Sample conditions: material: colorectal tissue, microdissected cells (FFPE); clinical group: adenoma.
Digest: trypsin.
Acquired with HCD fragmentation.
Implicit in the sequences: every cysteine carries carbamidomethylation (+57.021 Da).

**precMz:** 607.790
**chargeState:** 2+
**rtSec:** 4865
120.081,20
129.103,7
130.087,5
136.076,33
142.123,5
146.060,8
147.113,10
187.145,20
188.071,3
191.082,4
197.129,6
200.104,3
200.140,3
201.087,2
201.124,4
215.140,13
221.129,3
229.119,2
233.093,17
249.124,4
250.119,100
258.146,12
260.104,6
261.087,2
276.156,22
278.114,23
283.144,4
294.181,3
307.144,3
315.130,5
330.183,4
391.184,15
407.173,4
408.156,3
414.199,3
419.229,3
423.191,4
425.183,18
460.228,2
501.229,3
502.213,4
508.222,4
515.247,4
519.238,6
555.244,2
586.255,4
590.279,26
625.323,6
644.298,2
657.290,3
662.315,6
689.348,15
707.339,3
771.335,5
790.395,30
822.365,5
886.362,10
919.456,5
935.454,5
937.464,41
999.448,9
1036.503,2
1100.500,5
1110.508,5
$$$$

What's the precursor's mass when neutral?
First m/z − 1.00728, then × 2: 1213.565 Da.

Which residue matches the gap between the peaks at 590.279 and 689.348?
The spacing comes out at 99.069. That corresponds to valine (V), residue mass 99.068.

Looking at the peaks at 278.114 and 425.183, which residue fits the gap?
Subtraction gives 147.069, which matches the residue mass of phenylalanine (F) (147.068).

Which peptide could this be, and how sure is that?
NYFTVAQN[Deamidated]EK
Est. probability: 99%

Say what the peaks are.
y1 = 147.113; y2 = 276.156; y3 = 391.184; y4 = 519.238; y5 = 590.279; y6 = 689.348; y7 = 790.395; y8 = 937.464; b2 = 278.114; b3 = 425.183; y1-H2O = 129.103; y1-NH3 = 130.087; y2-H2O = 258.146; y4-H2O = 501.229; y4-NH3 = 502.213; y8-H2O = 919.456; y8-H2O 2+ = 460.228; b2-H2O = 260.104; b2-NH3 = 261.087; b3-H2O = 407.173; b3-NH3 = 408.156; b4-H2O = 508.222; a2 = 250.119; int(AQ) = 200.104; int(TV) = 201.124; int(FT-CO) = 221.129; int(FT) = 249.124; int(AQN[Deamidated]) = 315.130; int(VAQN[Deamidated]) = 414.199; int(FTVA) = 419.229; immonium F = 120.081; immonium Y = 136.076

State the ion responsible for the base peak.
m/z: 250.119 | Ion: a2 | Description: the first 2 residues (NY), charge 1+, minus CO